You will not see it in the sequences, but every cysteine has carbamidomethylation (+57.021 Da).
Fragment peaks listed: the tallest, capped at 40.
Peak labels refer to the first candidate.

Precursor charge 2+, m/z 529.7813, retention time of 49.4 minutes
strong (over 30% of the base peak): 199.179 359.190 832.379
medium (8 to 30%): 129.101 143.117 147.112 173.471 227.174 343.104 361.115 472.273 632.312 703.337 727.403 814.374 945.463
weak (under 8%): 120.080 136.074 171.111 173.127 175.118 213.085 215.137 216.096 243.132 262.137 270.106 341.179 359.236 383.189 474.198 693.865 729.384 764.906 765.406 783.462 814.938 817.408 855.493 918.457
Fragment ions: 129.101 [y1-H2O]; 147.112 [y1]; 199.179 [a2]; 213.085 [PD internal]; 215.137 [IE-CO internal]; 227.174 [b2]; 243.132 [IE internal]; 262.137 [y2]; 341.179 [y3-H2O]; 343.104 [EAC-H2O internal]; 359.190 [y3]; 361.115 [EAC internal]; 472.273 [y4]; 474.198 [IEAC internal]; 703.337 [y6]; 814.374 [y7-H2O]; 832.379 [y7]; 945.463 [y8]
Suggested sequence: LIEACLPDK - high
PTMs: only the fixed ones
Calculated mass: 1057.5478 Da
Mass error: +0.3 ppm
Share of listed intensity explained: 76%
Bonds covered: 7 of 8
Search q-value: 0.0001
Protein: Synaptophysin 1 (ROHU_015057, A0A498NS18)
Residues: 162-170
Measured neutral mass: 1057.548 Da
Order not shown by the fragments: A4-C5

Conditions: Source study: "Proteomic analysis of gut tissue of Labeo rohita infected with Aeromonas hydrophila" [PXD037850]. The biological material was derived from Labeo rohita. Recorded for this sample: material: intestine tissue; treatment: vehicle (PBS injection); time: 48 hours post infection. Proteolytic enzyme: trypsin. Which instrument and fragmentation? Orbitrap Fusion and HCD.